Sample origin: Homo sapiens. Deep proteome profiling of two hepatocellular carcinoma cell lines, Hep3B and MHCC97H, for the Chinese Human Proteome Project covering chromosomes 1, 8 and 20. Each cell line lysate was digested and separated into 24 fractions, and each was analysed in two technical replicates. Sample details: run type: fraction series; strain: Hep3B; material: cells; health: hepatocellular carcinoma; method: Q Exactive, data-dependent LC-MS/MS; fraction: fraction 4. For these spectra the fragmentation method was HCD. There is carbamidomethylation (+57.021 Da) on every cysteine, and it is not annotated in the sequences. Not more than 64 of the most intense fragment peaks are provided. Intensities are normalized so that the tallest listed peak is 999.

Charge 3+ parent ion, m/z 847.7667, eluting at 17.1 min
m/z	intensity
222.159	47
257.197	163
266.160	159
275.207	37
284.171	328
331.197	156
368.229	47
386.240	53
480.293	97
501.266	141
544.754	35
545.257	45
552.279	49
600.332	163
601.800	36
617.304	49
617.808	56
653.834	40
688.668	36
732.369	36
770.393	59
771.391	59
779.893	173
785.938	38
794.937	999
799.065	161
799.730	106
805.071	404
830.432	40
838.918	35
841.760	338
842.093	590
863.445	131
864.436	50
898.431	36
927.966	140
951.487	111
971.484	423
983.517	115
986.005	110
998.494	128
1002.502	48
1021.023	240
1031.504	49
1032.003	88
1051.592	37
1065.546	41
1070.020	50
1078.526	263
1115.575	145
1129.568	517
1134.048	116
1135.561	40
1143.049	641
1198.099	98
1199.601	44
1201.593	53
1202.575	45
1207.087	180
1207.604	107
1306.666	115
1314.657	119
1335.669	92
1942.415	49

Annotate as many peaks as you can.
284.171 [y2] | 480.293 [y4] | 983.517 [y8] | 770.393 [y14++] | 863.445 [y16++] | 927.966 [y17++] | 971.484 [y18++] | 1021.023 [y19++] | 1078.526 [y20++] | 1143.049 [y21++] | 1207.087 [y22++] | 805.071 [y22+++] | 257.197 [b2] | 386.240 [b3] | 501.266 [b4] | 600.332 [b5] | 1002.502 [b9] | 779.893 [b15++] | 951.487 [b18++] | 1031.504 [b19++] | 1129.568 [b21++] | 1198.099 [b22++] | 266.160 [y2-H2O] | 1070.020 [y20-NH3++] | 1134.048 [y21-H2O++] | 368.229 [b3-H2O] | 1199.601 [b12-H2O] | 841.760 [parent-H2O+++] | 842.093 [parent-NH3+++] | 1032.003 [b19++ isotope]

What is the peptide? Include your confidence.
#1 KKEDVSESVGASGQRPVFCPVHK (99%)